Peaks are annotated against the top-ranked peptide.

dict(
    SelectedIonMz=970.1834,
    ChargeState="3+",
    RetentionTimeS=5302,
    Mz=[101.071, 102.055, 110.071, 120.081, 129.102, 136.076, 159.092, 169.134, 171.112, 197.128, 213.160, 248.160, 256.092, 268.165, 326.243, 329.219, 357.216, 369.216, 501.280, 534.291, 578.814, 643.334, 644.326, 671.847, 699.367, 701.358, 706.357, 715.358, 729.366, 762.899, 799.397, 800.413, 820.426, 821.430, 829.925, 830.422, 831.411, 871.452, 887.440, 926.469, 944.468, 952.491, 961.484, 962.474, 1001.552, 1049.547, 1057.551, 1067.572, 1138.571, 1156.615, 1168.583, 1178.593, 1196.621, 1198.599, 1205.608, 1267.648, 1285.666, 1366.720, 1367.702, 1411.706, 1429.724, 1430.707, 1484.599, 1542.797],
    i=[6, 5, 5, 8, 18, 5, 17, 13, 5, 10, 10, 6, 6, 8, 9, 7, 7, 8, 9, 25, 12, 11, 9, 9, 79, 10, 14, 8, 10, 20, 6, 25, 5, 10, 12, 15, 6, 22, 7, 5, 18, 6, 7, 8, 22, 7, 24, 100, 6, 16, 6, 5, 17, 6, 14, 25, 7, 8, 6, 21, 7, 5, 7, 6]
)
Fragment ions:
248.160	y2
699.367	y7
800.413	y8
871.452	y9
1067.572	y11
534.291	y11^2
1196.621	y12
1267.648	y13
1366.720	y14
357.216	b4
644.326	b7
944.468	b11
1057.551	b12
1156.615	b13
1285.666	b14
1429.724	b16
1542.797	b17
129.102	y1-H2O
1178.593	y12-H2O
926.469	b11-H2O
1411.706	b16-H2O
329.219	a4
169.134	internal PV-CO
171.112	internal VA
197.128	internal PV
213.160	internal VI
268.165	internal PVA
369.216	internal PVAT
102.055	Imm-E
ID: ISGVTGEGSGVIVEGSLVAEPVATPPAADTK (confidence 0.90)
Modifications: none
Monoisotopic mass: 2907.5077 Da
Error: +7.1 ppm
Matched intensity: 62%
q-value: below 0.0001
Neutral mass: 2907.528 Da
Stretches of unproven order: I1-V4, T5-E7, G8-V11, G15-S16, P21-V22, P25-D29, T30-K31

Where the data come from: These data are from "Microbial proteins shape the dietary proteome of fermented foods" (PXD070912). Sample details: material: tempeh; extract: SDS lysate, S-Trap tryptic peptides. The enzyme used for digestion was trypsin. Fragment spectra were generated by HCD and measured on Orbitrap Exploris 480.